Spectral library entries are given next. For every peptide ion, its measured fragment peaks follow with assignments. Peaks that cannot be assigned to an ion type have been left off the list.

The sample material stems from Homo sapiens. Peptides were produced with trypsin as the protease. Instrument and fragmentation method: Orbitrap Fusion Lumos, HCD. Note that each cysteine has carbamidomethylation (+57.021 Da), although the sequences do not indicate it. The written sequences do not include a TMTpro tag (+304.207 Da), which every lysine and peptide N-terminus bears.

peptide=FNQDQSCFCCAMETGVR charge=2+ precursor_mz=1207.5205
- 120.08 90 (Imm-F)
- 158.09 93 (y1-NH3)
- 175.12 430 (y1)
- 305.21 361 (cleaved tag)
- 331.21 255 (y3)
- 415.23 93 (y4-NH3)
- 424.29 432 (a1)
- 432.26 705 (y4)
- 452.28 725 (b1)
- 538.33 98 (a2)
- 561.30 245 (y5)
- 566.33 367 (b2)
- 666.39 175 (a3)
- 692.34 174 (y6)
- 694.38 277 (b3)
- 763.38 182 (y7)
- 809.41 995 (b4)
- 923.41 275 (y8)
- 937.47 379 (b5)
- 996.51 98 (a6)
- 1024.50 105 (b6)
- 1066.41 83 (y9-NH3)
- 1083.44 330 (y9)
- 1184.53 196 (b7)
- 1198.51 276 (precursor-H2O++)
- 1230.51 272 (y10)
- 1303.60 111 (a8)
- 1331.60 217 (b8)
- 1390.54 240 (y11)
- 1477.57 493 (y12)
- 1587.61 170 (y13-H2O)
- 1588.60 117 (y13-NH3)
- 1605.62 999 (y13)
- 1720.66 297 (y14)
- 1962.75 129 (y16)
Posterior probability: 99%